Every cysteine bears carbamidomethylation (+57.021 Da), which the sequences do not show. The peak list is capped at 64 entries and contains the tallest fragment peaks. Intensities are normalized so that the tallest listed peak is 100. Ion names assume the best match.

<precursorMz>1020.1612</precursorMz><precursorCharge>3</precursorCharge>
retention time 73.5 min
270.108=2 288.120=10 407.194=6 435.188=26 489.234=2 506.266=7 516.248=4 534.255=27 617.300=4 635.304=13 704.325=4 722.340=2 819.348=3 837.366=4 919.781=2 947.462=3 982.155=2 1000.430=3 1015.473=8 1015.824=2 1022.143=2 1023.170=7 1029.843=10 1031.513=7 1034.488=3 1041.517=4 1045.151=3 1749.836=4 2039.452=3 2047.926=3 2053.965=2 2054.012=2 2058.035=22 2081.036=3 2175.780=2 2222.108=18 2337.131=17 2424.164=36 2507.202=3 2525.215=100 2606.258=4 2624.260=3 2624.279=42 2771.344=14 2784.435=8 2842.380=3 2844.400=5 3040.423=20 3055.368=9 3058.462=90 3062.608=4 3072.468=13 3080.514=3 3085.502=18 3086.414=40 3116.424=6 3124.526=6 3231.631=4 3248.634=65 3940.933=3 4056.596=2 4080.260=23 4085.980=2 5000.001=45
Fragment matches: 1749.836 y14, 2222.108 y18, 2337.131 y19 +D, 2424.164 y20 +S, 2525.215 y21 +T, 2624.279 y22 +V, 2771.344 y23 +F, 2842.380 y24 +A, 288.120 b3 +DTA, 435.188 b4 +F, 534.255 b5 +V, 635.304 b6 +T, 722.340 b7 +S, 837.366 b8 +D, 1000.430 b9 +Y, 2507.202 y21-H2O, 2606.258 y22-H2O, 270.108 b3-H2O, 516.248 b5-H2O, 617.300 b6-H2O, 704.325 b7-H2O, 819.348 b8-H2O, 407.194 a4, 3058.462 parent
ID: DTAFVTSDYPVILSFENHCSKPQQFK (0.90)
Chemical formula: C138H204N34O43S; Error: +2.5 ppm; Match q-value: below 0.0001; Stretches of unproven order: D1-T2, P10-I12, L13-K26

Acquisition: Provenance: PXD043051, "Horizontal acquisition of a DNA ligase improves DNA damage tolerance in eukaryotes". The specimen is from Adineta vaga. Sample conditions: material: whole animal soluble protein extract. Digestion enzyme: trypsin. Spectrometer: timsTOF Pro.